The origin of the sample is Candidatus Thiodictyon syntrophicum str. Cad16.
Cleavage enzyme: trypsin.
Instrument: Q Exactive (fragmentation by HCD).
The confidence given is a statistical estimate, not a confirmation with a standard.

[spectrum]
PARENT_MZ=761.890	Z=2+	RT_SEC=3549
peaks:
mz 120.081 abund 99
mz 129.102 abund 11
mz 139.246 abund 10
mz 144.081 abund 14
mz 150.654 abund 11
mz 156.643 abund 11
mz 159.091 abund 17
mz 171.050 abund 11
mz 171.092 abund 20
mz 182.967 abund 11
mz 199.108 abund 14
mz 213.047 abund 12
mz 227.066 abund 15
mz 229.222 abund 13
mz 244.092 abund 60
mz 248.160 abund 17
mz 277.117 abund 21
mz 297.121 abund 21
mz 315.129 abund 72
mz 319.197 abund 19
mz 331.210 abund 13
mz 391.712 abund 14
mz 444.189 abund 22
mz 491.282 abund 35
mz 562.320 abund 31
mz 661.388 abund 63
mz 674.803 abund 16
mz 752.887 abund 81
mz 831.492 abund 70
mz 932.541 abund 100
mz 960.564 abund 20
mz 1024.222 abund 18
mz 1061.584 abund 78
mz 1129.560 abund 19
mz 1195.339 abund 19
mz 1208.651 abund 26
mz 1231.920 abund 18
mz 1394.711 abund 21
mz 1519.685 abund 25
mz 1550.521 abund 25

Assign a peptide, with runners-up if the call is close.
QDAFETGIVAATATK 99%

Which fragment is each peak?
932.541 is y10; 120.081 is F immonium; 752.887 is precursor-H2O^2; 1061.584 is y11; 315.129 is b3; 831.492 is y9; 661.388 is y7; 244.092 is b2; 491.282 is y5; 562.320 is y6; 1208.651 is y12; 444.189 is b4-H2O; 1394.711 is y14; 297.121 is b3-H2O; 277.117 is int FE; 319.197 is y3; 248.160 is y2; 227.066 is b2-NH3; 129.102 is y1-H2O

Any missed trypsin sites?
None present.

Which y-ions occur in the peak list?
y2, y3, y5, y6, y7, y9, y10, y11, y12 and y14.

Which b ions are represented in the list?
b2 and b3.

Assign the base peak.
m/z 932.541 is y10: the last 10 residues (TGIVAATATK), charge 1+.